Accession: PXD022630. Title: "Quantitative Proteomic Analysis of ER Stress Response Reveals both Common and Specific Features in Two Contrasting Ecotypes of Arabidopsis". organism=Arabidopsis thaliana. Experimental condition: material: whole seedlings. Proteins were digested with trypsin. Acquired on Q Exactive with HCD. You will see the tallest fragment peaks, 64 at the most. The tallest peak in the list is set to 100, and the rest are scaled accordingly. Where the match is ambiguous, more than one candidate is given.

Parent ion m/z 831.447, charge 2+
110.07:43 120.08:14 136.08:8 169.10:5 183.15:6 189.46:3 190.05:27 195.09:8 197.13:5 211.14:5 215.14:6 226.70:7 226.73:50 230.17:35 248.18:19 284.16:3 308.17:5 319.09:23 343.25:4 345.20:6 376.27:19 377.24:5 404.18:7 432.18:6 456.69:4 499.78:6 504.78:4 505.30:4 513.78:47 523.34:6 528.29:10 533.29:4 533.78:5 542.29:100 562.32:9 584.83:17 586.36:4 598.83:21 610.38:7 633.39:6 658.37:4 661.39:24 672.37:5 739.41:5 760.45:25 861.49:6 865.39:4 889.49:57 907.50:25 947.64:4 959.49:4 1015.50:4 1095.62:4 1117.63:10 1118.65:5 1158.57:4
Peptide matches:
  (ac)-M(ox)EILPIPAESFK(tmt), probability 90%
Elemental formula: C74[13C]4H125N14[15N]O22S; Intensity explained: 32%; Cleavages seen: 9 of 11; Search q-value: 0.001; Precursor neutral mass: 1660.879 Da
Ions assigned: F immonium (120.08), b1 (190.05), tag ion (230.17), b2 (319.09), y1 (376.27), a3 (404.18), b3 (432.18), y2 (523.34), y3 (610.38), y4 (739.41), y6-H2O (889.49), y6 (907.50), y8 (1117.63), y8 isotope (1118.65)